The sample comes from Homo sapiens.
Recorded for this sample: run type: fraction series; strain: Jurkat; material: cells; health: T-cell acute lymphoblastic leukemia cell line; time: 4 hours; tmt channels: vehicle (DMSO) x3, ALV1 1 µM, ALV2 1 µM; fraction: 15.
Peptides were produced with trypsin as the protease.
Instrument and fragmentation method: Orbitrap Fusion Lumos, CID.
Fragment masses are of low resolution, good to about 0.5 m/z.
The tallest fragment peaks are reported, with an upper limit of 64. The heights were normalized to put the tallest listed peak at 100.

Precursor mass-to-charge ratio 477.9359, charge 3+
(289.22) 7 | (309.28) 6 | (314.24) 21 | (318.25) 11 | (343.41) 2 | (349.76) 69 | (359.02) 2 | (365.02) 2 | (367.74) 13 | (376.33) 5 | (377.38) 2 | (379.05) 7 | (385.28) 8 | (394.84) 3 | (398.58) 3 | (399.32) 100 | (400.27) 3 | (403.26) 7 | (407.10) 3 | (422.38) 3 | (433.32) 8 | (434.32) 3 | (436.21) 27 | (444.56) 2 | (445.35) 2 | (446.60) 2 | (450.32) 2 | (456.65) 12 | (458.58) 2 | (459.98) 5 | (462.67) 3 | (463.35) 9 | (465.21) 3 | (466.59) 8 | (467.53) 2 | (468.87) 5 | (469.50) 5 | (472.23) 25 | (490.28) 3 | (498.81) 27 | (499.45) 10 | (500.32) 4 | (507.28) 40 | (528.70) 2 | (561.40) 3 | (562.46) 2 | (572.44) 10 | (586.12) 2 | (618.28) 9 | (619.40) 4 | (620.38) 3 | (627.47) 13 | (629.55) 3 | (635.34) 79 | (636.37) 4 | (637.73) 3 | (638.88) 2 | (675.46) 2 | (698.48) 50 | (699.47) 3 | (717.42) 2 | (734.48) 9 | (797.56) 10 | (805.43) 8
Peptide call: (tmt)-VAVQAVQAM(ox)NR (0.99)
Modifications: a TMT 6/10/11-plex tag on the N-terminus and oxidation on M9 | Formula: C57[13C]4H107N18[15N]O18S | Precursor mass error: -0.6 ppm | Cleavages seen: 7 of 10 | Protein's organism: Homo sapiens
Annotated peaks: b6^2 (399.32), y5 (635.34), b5^2 (349.76), b5 (698.48), y4 (507.28), y3 (436.21), b8^2 (498.81), precursor-H2O^3 (472.23), b4^2 (314.24), y6^2 (367.74), b4 (627.47), y5^2 (318.25), b9^2 (572.44), b3 (499.45), b6 (797.56), b7^2 (463.35), y6 (734.48), y5-NH3 (618.28), y7 (805.43), y7^2 (403.26), y2 (289.22), y5-NH3 iso1 (619.40), b3 iso1 (500.32), y5 iso1 (636.37), b5 iso1 (699.47)